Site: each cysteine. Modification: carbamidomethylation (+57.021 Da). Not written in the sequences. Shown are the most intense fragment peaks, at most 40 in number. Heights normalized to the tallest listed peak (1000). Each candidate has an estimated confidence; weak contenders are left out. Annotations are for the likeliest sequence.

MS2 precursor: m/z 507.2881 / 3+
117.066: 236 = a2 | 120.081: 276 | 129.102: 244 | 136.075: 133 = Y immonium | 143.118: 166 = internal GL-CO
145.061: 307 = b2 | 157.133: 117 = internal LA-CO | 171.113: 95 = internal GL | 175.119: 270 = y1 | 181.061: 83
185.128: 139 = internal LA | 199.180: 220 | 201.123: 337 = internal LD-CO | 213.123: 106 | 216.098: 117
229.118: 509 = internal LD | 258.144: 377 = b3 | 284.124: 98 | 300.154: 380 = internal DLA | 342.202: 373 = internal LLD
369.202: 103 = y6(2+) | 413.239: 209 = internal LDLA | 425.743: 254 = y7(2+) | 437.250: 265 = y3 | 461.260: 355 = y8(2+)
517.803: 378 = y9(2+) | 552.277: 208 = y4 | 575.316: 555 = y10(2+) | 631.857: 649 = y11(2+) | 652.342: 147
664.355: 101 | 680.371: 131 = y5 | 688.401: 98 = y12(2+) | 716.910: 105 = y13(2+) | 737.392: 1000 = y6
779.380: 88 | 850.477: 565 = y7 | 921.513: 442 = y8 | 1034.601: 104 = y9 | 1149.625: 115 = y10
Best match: SGLLDLALGKDYVR
Posterior probability: 0.99
Mods: none; Molecular formula: C68H114N18O21; Monoisotopic mass: 1518.8406 Da; Mass error: +1.2 ppm; Explained intensity: 86%; Cleavages seen: 12 of 13; Order not shown by the fragments: Y12-V13

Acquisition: Source species: Homo sapiens. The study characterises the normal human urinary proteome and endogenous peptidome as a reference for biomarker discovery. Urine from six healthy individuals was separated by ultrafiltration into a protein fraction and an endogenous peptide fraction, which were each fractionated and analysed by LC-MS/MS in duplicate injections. The sample: material: urine; clinical group: healthy; extract: protein fraction (ultrafiltration retentate, digested); fraction: fraction 6; method: LC-MS/MS, Q Exactive. Fragmented by HCD.